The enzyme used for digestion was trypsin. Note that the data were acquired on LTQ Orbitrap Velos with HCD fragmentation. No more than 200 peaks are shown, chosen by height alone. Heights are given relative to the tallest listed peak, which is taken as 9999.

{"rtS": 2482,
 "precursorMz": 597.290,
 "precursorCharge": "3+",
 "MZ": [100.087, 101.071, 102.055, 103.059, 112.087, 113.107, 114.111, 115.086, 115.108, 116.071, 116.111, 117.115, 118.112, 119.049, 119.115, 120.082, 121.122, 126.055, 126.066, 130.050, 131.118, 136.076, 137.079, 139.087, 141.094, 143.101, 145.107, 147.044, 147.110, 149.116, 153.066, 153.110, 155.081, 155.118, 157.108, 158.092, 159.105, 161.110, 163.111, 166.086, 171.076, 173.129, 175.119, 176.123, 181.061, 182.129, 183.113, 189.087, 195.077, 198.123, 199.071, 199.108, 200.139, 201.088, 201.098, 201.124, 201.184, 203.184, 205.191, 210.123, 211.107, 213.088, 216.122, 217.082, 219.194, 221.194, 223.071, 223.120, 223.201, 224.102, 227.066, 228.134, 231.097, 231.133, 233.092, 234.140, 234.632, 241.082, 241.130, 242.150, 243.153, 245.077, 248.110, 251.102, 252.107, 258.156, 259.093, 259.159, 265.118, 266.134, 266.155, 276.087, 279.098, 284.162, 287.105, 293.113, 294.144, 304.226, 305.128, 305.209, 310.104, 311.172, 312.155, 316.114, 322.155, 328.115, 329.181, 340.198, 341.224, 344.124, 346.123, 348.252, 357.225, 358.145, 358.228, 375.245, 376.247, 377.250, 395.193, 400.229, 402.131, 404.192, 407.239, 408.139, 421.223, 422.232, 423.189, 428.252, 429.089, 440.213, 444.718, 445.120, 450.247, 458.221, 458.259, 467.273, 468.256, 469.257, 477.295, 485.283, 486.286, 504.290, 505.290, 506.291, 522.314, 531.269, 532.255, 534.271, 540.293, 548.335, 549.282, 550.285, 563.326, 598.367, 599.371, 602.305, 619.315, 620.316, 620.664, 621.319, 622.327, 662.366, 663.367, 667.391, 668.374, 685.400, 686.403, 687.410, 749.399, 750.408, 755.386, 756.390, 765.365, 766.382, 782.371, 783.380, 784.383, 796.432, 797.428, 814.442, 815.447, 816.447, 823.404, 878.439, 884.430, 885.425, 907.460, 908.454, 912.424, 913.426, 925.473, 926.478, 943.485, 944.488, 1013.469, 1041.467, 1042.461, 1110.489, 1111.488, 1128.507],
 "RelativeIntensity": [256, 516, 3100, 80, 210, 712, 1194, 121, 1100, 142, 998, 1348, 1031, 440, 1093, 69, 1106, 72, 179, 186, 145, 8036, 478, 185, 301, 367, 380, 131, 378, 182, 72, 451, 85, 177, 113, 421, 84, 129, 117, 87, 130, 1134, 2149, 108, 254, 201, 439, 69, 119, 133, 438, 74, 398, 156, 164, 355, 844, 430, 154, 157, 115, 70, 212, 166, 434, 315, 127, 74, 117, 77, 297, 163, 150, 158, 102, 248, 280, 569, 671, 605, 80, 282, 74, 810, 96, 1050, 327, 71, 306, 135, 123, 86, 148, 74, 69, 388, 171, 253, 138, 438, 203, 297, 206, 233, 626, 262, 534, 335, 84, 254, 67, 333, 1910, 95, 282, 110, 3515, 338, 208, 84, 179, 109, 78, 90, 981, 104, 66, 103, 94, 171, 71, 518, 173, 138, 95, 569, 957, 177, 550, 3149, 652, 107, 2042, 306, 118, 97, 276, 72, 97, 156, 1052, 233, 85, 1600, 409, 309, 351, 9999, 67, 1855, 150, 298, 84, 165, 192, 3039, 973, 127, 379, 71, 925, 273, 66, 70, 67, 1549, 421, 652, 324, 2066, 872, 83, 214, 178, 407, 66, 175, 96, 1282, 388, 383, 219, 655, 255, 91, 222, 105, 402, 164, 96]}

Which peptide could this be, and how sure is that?
1. (+304.21)-AEDYEESLQVM(+15.99)R: 0.99

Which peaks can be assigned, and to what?
- y1, 175.119
- y2, 322.155
- y3, 421.223
- y4, 549.282
- y5, 662.366
- y6, 749.399
- y7, 878.439
- b1, 376.247
- b2, 505.290
- b3, 620.316
- b4, 783.380
- b5, 912.424
- b6, 1041.467
- b7, 1128.507
- y1-H2O, 157.108
- y1-NH3, 158.092
- y2-CH4SO, 258.156
- y2-NH3, 305.128
- y2-NH3^2+, 153.066
- y3-CH4SO, 357.225
- y3-NH3, 404.192
- y4-CH4SO, 485.283
- y4-H2O, 531.269
- y4-NH3, 532.255
- y5-CH4SO, 598.367
- y6-CH4SO, 685.400
- y7-CH4SO, 814.442
- y8-CH4SO, 943.485
- b3-H2O, 602.305
- b4-H2O, 765.365
- b7-H2O, 1110.489
- a1, 348.252
- a2, 477.295
- a4, 755.386
- a5, 884.430
- a6, 1013.469
- int(SL-CO), 173.129
- int(SL-H2O), 183.113
- int(ES-CO), 189.087
- int(ES-H2O), 199.071
- int(QV-CO), 200.139
- int(SL), 201.124
- int(ES), 217.082
- int(ED-H2O), 227.066
- int(QV), 228.134
- int(EE-CO), 231.097
- int(EE-H2O), 241.082
- int(LQ), 242.150
- int(ED), 245.077
- int(DY-CO), 251.102
- int(EE), 259.093
- int(YE-CO), 265.118
- int(DY), 279.098
- int(YE), 293.113
- int(SLQ-H2O), 311.172
- int(EES-H2O), 328.115
- int(SLQ), 329.181
- int(LQV), 341.224
- int(EES), 346.123
- int(EDY), 408.139
- int(SLQV), 428.252
- int(ESLQ), 458.221
- Q immonium, 101.071
- E immonium, 102.055
- R-NH3 immonium, 112.087
- Y immonium, 136.076
- tag ion, 305.209
- reporter, 113.107
- reporter, 114.111
- reporter, 115.108
- reporter, 116.111
- reporter, 117.115
- reporter, 118.112
- reporter, 119.115
- reporter, 121.122
- E immonium iso1, 103.059
- Y immonium iso1, 137.079
- y1 iso1, 176.123
- int(LQ) iso1, 243.153
- int(DY-CO) iso1, 252.107
- y2-CH4SO iso1, 259.159
- y3-CH4SO iso1, 358.228
- b1 iso1, 377.250
- y3 iso1, 422.232
- y4-CH4SO iso1, 486.286
- b2 iso1, 506.291
- y4 iso1, 550.285
- y5-CH4SO iso1, 599.371
- b3 iso1, 621.319
- b3 iso2, 622.327
- y5 iso1, 663.367
- y6-CH4SO iso1, 686.403
- y6-CH4SO iso2, 687.410
- y6 iso1, 750.408
- a4 iso1, 756.390
- b4 iso1, 784.383
- y7-CH4SO iso1, 815.447
- y7-CH4SO iso2, 816.447
- a5 iso1, 885.425
- b5 iso1, 913.426
- y8-CH4SO iso1, 944.488
- b6 iso1, 1042.461
- b7-H2O iso1, 1111.488

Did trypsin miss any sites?
None present.

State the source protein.
Kinesin family member 23 (Kif23, A0A8I6GJ20, Rattus norvegicus), residues 472 to 483.

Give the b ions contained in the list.
b1, b2, b3, b4, b5, b6 and b7.